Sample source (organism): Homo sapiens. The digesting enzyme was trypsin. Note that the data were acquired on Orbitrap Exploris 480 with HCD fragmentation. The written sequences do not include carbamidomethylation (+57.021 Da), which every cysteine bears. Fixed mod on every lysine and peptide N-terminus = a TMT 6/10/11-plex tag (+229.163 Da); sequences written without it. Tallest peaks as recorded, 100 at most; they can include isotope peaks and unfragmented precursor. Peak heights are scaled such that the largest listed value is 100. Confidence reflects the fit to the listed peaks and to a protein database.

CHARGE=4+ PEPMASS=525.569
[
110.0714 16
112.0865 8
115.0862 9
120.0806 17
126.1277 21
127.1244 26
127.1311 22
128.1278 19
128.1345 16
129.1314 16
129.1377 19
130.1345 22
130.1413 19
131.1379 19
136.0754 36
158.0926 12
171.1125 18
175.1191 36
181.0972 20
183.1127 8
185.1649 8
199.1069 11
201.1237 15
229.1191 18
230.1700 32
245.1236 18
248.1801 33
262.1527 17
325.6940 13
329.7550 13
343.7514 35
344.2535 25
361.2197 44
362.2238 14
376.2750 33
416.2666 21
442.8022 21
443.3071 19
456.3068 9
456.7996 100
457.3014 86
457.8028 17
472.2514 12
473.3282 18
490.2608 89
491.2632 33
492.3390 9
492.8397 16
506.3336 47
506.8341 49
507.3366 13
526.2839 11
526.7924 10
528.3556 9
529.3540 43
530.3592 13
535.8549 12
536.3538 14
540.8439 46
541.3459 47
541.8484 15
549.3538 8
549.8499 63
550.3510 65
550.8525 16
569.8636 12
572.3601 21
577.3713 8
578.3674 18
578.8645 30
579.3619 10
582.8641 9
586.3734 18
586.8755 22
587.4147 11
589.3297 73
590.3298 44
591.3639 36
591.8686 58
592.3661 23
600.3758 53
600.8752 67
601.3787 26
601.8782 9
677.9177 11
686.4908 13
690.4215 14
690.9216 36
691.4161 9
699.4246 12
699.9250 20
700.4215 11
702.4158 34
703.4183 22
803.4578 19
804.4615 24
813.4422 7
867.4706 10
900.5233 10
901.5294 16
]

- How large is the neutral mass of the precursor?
  Subtract 1.00728 from the m/z and multiply the result by 4: 2098.247 Da.

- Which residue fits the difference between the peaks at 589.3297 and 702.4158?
  The residue mass of leucine or isoleucine (L/I) is 113.0841, which matches the gap of 113.0861.

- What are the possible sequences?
  1. KVPQ(deam)VSTPTLVEVSR (prob. 0.95)

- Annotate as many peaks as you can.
  imm(R-NH3) (112.0865) | reporter ion (126.1277) | reporter ion (127.1244) | reporter ion (127.1311) | reporter ion (128.1278) | reporter ion (128.1345) | reporter ion (129.1314) | reporter ion (129.1377) | reporter ion (130.1345) | reporter ion (130.1413) | reporter ion (131.1379) | y1-NH3 (158.0926) | internal-TP-CO (171.1125) | y1 (175.1191) | internal-TP-H2O (181.0972) | internal-TP (199.1069) | internal-Q(deam)V-CO (201.1237) | internal-Q(deam)V (229.1191) | intact tag (230.1700) | y2-NH3 (245.1236) | y2 (262.1527) | b2++ (343.7514) | b2++ 13C (344.2535) | y3 (361.2197) | y3 13C (362.2238) | b4++ (456.7996) | b4++ 13C (457.3014) | b4++ 13C2 (457.8028) | y4-H2O (472.2514) | y4 (490.2608) | y4 13C (491.2632) | b5++ (506.3336) | b5++ 13C (506.8341) | b5++ 13C2 (507.3366) | b6-H2O++ (540.8439) | b6-H2O++ 13C (541.3459) | b6-H2O++ 13C2 (541.8484) | b6++ (549.8499) | b6++ 13C (550.3510) | b6++ 13C2 (550.8525) | y5 (589.3297) | y5 13C (590.3298) | b7-H2O++ (591.3639) | b7++ (600.3758) | b7++ 13C (600.8752) | b7++ 13C2 (601.3787) | b7++ 13C3 (601.8782) | b2 (686.4908) | b9-H2O++ (690.4215) | b9++ (699.4246) | b9++ 13C (699.9250) | precursor+++ (700.4215) | y6 (702.4158) | y6 13C (703.4183) | y7 (803.4578) | y8 (900.5233)

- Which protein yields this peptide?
  Albumin (ALB, P02768), residues 438 to 452; it is shared, with other genes numbering 1.

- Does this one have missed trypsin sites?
  The sequence shows 1: after K1.

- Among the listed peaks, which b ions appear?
  b2, b4, b5, b6, b7 and b9.

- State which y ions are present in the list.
  y1, y2, y3, y4, y5, y6, y7 and y8.